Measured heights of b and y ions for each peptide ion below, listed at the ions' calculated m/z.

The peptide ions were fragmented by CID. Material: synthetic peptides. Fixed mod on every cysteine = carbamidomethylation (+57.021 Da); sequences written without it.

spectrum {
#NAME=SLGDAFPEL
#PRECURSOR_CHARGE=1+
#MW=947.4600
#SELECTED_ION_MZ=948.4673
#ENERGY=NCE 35
MZ,abundance (%),assignment
861.435,1,y8
817.373,54,b8
748.351,11,y7
691.330,2,y6
688.330,18,b7
591.277,100,b6
576.303,2,y5
505.266,31,y4
444.209,3,b5
373.172,14,b4
358.197,65,y3
}

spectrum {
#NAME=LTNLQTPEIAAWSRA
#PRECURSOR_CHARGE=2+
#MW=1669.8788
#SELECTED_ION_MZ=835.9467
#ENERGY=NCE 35
MZ,abundance (%),assignment
1456.754,1,y13
1425.737,1,b13
1342.711,6,y12
1338.705,10,b12
1229.627,33,y11
1152.626,10,b11
1101.569,68,y10
1081.589,8,b10
1010.552,8,b9
1000.521,100,y9
903.468,3,y8
897.468,3,b8
791.423,10,b14++
779.405,2,y14++
774.426,9,y7
768.425,1,b7
728.881,9,y13++
671.372,24,b6
661.342,22,y6
615.317,1,y11++
590.305,20,y5
570.325,15,b5
551.288,1,y10++
519.267,23,y4
452.238,1,y8++
442.266,12,b4
333.188,14,y3
329.182,8,b3
246.156,1,y2
}

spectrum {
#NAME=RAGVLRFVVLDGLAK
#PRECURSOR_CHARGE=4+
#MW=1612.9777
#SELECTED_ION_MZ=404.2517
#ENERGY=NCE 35
MZ,abundance (%),assignment
734.443,1,b14++
729.446,1,y14++
715.435,1,y7
698.925,1,b13++
693.927,1,y13++
665.416,1,y12++
653.421,1,b6
642.383,3,b12++
616.366,21,y6
613.872,5,b11++
559.340,1,y10++
556.359,19,b10++
503.282,36,y5
499.817,100,b9++
497.319,1,b5
489.965,1,b14+++
486.633,5,y14+++
466.286,3,b13+++
462.954,1,y13+++
450.282,94,b8++
443.947,1,y12+++
428.591,2,b12+++
410.924,1,y11+++
409.584,2,b11+++
388.255,15,y4
384.235,3,b4
373.229,2,y10+++
371.241,18,b10+++
358.221,3,y7++
333.547,23,b9+++
331.234,3,y3
327.214,5,b6++
308.687,21,y6++
300.524,15,b8+++
285.167,2,b3
267.501,1,b7+++
252.145,6,y5++
249.163,1,b5++
228.146,3,b2
218.478,4,b6+++
218.150,4,y2
194.631,2,y4++
166.121,1,y3++
147.113,5,y1
143.087,1,b3++
}

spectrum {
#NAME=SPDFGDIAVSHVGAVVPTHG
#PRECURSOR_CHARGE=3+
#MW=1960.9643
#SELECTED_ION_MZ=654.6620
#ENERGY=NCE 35
MZ,abundance (%),assignment
1551.780,1,b16
1452.712,1,b15
1230.659,1,y13
1225.585,1,b12
1159.622,1,y12
1126.516,3,b11
1060.553,5,y11
989.457,4,b10
973.521,3,y10
943.973,1,b19++
902.425,8,b9
889.447,57,y18++
875.444,8,b18++
836.462,14,y9
831.934,52,y17++
803.357,12,b8
776.394,10,b16++
758.399,100,y16++
737.394,57,y8
732.320,22,b7
729.889,13,y15++
726.859,16,b15++
680.373,13,y7
677.325,12,b14++
672.375,26,y14++
641.807,4,b13++
619.236,35,b6
615.833,49,y13++
613.296,44,b12++
609.336,22,y6
580.315,35,y12++
563.762,42,b11++
530.780,14,y11++
510.267,25,y5
504.209,7,b5
487.264,13,y10++
447.187,13,b4
411.199,30,y4
369.201,3,y8++
314.146,5,y3
300.119,15,b3
213.098,10,y2
185.092,1,b2
}

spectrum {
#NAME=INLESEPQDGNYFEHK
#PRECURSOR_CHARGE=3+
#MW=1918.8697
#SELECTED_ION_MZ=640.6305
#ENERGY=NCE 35
MZ,abundance (%),assignment
1450.623,1,y12
1234.549,1,y10
1197.538,1,b11
1137.496,1,y9
1026.474,1,b9
1009.437,1,y8
911.447,1,b8
903.900,24,y15++
894.410,2,y7
887.389,1,b15++
846.879,100,y14++
790.337,40,y13++
783.388,1,b7
725.815,46,y12++
723.346,1,y5
686.336,2,b6
682.299,3,y11++
617.778,12,y10++
569.252,1,y9++
560.283,1,y4
557.293,1,b5
505.222,1,y8++
470.261,3,b4
447.709,2,y7++
419.198,1,y6++
413.214,1,y3
362.177,1,y5++
341.218,4,b3
284.172,1,y2
280.645,1,y4++
228.134,9,b2
207.111,1,y3++
}

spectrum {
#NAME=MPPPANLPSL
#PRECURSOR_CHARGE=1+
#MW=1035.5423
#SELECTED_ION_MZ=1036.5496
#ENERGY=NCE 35
MZ,abundance (%),assignment
905.509,27,y9
905.455,27,b9
818.423,2,b8
808.456,100,y8
721.370,73,b7
711.404,3,y7
608.286,5,b6
543.314,1,y5
494.243,2,b5
429.271,1,y4
423.206,1,b4
326.153,1,b3
316.187,1,y3
}